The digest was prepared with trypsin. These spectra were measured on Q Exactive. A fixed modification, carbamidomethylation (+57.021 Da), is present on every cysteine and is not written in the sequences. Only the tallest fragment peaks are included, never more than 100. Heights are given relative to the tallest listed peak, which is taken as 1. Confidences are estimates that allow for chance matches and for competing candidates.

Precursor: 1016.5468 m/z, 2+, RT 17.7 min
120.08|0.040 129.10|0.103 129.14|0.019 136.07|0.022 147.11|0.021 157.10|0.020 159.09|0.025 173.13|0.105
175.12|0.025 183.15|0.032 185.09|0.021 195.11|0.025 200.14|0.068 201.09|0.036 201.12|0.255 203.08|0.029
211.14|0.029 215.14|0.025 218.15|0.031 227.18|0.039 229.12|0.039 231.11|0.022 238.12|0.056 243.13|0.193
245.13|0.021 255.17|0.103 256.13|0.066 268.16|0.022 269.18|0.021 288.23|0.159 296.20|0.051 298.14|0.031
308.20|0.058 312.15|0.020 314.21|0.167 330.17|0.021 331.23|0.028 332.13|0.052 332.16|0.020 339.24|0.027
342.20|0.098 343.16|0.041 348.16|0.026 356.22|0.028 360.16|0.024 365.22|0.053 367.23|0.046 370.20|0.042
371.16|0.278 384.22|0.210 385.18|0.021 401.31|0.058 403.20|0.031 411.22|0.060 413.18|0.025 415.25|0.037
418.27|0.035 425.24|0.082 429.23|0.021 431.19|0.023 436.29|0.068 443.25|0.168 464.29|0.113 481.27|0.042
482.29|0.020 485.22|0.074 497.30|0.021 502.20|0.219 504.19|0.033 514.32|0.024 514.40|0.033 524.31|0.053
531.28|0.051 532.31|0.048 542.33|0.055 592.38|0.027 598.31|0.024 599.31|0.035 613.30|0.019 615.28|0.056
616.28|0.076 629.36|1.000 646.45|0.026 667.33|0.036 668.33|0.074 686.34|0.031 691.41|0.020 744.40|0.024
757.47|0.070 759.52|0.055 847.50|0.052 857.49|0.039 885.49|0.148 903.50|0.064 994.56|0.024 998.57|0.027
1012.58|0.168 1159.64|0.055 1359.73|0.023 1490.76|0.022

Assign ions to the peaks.
y5 (532.31); y6 (629.36); y7 (757.47); y10 (1012.58); y11 (1159.64); y13 (1359.73); y14 (1490.76); b2 (201.12); b3 (314.21); b4 (443.25); b7 (744.40); y10-H2O (994.56); b3-H2O (296.20); b4-H2O (425.24); b5-H2O (524.31); a2 (173.13); a4 (415.25); int. PSA-H2O (238.12); int. PSA (256.13); int. PLG (268.16); int. PPL (308.20); int. MAE (332.13); int. FPS (332.16); int. LEV (342.20); int. AEF (348.16); int. LLE (356.22); int. EVM (360.16); int. PPLG (365.22); int. PLGV (367.23); int. PSAK (384.22); int. FPSA (403.20); int. EVMA (431.19); int. KPPL (436.29); int. PPLGV (464.29); int. PSAKP (481.27); immonium F (120.08)

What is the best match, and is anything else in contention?
SLLEVMAEFPSAKPPLGVF, secure, 99%